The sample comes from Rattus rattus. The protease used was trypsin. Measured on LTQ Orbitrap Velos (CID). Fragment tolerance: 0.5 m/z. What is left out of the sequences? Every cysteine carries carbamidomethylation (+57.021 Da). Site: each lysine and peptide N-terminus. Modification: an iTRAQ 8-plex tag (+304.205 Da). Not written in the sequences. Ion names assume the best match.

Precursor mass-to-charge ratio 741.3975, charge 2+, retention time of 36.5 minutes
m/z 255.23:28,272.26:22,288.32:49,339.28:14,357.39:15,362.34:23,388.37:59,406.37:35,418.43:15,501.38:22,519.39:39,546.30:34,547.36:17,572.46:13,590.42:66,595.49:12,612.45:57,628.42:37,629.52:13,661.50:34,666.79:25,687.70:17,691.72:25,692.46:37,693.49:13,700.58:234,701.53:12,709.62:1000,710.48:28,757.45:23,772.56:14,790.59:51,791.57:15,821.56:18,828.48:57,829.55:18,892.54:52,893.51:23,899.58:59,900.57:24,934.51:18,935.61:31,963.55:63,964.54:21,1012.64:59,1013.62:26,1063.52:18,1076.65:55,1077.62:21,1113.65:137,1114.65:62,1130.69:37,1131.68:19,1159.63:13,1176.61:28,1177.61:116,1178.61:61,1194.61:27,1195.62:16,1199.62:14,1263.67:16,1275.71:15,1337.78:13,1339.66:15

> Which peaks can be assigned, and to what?
288.32: y2; 692.46: y5; 892.54: y7; 963.55: y8; 1076.65: y9; 406.37: b1; 519.39: b2; 590.42: b3; 661.50: b4; 790.59: b5; 1194.61: b8; 501.38: b2-H2O; 772.56: b5-H2O; 1176.61: b8-H2O; 1177.61: b8-NH3; 693.49: y5 isotope; 791.57: b5 isotope; 893.51: y7 isotope; 964.54: y8 isotope; 1077.62: y9 isotope; 1178.61: b8-NH3 isotope; 1195.62: b8 isotope

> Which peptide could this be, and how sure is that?
TLAAEM(+15.99)QELR [very strong, 99%]

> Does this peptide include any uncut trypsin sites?
No.